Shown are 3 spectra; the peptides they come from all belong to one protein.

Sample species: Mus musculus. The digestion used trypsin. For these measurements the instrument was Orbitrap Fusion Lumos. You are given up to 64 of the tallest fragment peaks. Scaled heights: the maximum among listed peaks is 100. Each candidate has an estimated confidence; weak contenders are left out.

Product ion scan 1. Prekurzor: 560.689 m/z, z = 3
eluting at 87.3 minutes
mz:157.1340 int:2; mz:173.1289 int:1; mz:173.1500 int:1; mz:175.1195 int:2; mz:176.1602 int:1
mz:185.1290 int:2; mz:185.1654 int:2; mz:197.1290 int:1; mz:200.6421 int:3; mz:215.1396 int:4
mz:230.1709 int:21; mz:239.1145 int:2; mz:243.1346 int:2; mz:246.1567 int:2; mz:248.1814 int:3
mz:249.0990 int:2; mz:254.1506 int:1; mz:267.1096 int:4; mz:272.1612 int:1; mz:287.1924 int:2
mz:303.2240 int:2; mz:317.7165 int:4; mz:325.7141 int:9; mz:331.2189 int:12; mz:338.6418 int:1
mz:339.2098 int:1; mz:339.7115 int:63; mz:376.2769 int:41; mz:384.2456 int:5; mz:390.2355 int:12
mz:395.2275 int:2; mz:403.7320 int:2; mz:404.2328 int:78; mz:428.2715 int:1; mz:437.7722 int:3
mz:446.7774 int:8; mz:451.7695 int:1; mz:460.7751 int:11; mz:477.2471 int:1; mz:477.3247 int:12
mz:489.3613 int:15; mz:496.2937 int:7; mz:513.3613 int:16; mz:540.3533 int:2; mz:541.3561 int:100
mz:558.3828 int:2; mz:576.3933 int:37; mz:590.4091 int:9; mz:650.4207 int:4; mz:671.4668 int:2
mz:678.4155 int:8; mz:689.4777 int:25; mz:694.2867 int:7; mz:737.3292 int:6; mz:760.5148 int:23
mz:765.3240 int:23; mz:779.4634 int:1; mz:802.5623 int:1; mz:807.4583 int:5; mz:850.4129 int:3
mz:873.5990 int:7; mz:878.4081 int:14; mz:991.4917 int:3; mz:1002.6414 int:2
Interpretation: [+229.1629]-TPLHEIALSIK[+229.1629]
Estimated confidence: 99%
Next best: nothing close
What each peak is: int(IA-CO) at 157.1340, int(IA) at 185.1290, int(EI-CO) at 215.1396, intact tag at 230.1709, int(HE-CO) at 239.1145, int(EI) at 243.1346, int(HE-H2O) at 249.0990, int(ALS-H2O) at 254.1506, int(HE) at 267.1096, int(ALS) at 272.1612, a1 at 303.2240, b1 at 331.2189, b4²⁺ at 339.7115, y1 at 376.2769, b5-H2O²⁺ at 395.2275, b5²⁺ at 404.2328, b2 at 428.2715, b6-H2O²⁺ at 451.7695, b6²⁺ at 460.7751, int(PLHE) at 477.2471, y2 at 489.3613, b7²⁺ at 496.2937, a3 at 513.3613, b3 at 541.3561, y3-H2O at 558.3828, y3 at 576.3933, a4 at 650.4207, y4-H2O at 671.4668, b4 at 678.4155, y4 at 689.4777, y5 at 760.5148, a5 at 779.4634, b5 at 807.4583, y6 at 873.5990, y7 at 1002.6414

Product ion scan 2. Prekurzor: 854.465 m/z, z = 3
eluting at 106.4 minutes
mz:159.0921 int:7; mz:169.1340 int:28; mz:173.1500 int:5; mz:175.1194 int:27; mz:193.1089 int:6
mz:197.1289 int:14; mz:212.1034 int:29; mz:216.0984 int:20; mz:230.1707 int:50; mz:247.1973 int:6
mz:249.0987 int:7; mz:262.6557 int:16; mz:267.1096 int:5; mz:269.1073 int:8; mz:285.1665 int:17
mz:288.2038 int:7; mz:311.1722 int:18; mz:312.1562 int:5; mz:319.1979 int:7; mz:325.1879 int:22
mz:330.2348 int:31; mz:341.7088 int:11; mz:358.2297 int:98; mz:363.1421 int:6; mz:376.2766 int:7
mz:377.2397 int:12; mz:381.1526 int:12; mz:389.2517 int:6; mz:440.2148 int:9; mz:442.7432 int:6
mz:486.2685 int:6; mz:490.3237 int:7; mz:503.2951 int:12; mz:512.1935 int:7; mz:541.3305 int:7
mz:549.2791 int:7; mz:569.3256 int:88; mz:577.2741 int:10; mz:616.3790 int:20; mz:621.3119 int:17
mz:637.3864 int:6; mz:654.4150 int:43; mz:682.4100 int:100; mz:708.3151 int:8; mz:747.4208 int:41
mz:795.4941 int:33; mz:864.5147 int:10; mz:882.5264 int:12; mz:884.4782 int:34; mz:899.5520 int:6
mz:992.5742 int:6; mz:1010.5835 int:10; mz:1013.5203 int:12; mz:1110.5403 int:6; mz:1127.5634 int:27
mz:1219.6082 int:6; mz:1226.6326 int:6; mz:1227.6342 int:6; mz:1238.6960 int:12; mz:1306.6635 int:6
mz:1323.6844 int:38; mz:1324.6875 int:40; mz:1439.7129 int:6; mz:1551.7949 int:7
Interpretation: [+229.1629]-QPNIISQLDPVNEHMLNTIR
Estimated confidence: 99%
Next best: nothing close
What each peak is: int(PV-CO) at 169.1340, y1 at 175.1194, int(PV) at 197.1289, int(PN) at 212.1034, int(SQ) at 216.0984, intact tag at 230.1707, int(EH-H2O) at 249.0987, int(EH) at 267.1096, int(HM) at 269.1073, y2 at 288.2038, int(PVN) at 311.1722, int(DPV) at 312.1562, int(PNI) at 325.1879, a1 at 330.2348, b1 at 358.2297, int(NEH-H2O) at 363.1421, int(NEH) at 381.1526, y3 at 389.2517, int(PVNE) at 440.2148, y7²⁺ at 442.7432, y4-NH3 at 486.2685, y4 at 503.2951, int(NEHM) at 512.1935, a3 at 541.3305, b3 at 569.3256, int(PVNEH) at 577.2741, y5 at 616.3790, a4 at 654.4150, b4 at 682.4100, int(PVNEHM) at 708.3151, y6 at 747.4208, b5 at 795.4941, b6-H2O at 864.5147, b6 at 882.5264, y7 at 884.4782, b7-H2O at 992.5742, b7 at 1010.5835, y8 at 1013.5203, y9-NH3 at 1110.5403, y9 at 1127.5634, y10 at 1226.6326, y10 iso1 at 1227.6342, b9 at 1238.6960, y11-NH3 at 1306.6635, y11 at 1323.6844, y11 iso1 at 1324.6875, y13 at 1551.7949

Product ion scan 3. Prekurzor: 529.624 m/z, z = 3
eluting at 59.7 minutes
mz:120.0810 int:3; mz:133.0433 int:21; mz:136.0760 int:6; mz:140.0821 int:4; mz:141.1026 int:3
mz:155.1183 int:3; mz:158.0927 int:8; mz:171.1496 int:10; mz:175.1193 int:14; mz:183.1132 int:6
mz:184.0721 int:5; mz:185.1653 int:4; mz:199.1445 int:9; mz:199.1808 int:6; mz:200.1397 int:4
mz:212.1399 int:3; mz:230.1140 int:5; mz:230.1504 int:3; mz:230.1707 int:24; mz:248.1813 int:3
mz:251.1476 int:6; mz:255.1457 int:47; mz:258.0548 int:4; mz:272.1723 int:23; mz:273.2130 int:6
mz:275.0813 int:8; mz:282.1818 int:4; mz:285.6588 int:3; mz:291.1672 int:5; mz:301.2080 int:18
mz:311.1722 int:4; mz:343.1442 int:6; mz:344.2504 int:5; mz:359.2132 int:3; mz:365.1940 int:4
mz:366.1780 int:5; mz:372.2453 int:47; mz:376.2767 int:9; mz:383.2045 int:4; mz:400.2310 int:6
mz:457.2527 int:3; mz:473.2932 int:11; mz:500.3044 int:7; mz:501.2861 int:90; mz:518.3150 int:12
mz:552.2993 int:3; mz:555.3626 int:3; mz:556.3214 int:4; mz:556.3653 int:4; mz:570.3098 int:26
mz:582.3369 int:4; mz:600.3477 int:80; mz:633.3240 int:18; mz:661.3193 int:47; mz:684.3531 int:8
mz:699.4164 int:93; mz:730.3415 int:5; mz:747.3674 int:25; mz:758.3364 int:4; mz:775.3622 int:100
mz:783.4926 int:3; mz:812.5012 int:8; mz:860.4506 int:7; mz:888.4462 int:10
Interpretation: [+229.1629]-AAEC[+57.0215]NIVVTQPR
Estimated confidence: 98%
Next best: nothing close
What each peak is: Imm-C(cam) at 133.0433, y1-NH3 at 158.0927, int(VV-CO) at 171.1496, y1 at 175.1193, int(VV) at 199.1445, int(TQ) at 230.1140, intact tag at 230.1707, y2-NH3 at 255.1457, y2 at 272.1723, a1 at 273.2130, int(C[+57.0215]N) at 275.0813, b1 at 301.2080, a2 at 344.2504, b2 at 372.2453, y3-NH3 at 383.2045, y3 at 400.2310, a3 at 473.2932, b3 at 501.2861, y5-H2O at 582.3369, y5 at 600.3477, a4 at 633.3240, b4 at 661.3193, y6 at 699.4164, a5 at 747.3674, b5-NH3 at 758.3364, b5 at 775.3622, y7 at 812.5012, a6 at 860.4506, b6 at 888.4462

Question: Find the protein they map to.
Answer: ATP-dependent RNA helicase A (Dhx9, O70133).

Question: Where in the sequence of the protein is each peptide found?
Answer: AAECNIVVTQPR (437-448), TPLHEIALSIK (798-808), QPNIISQLDPVNEHMLNTIR (1118-1137).

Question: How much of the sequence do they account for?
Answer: The peptides cover 43 of the 1380 residues, i.e. 3%.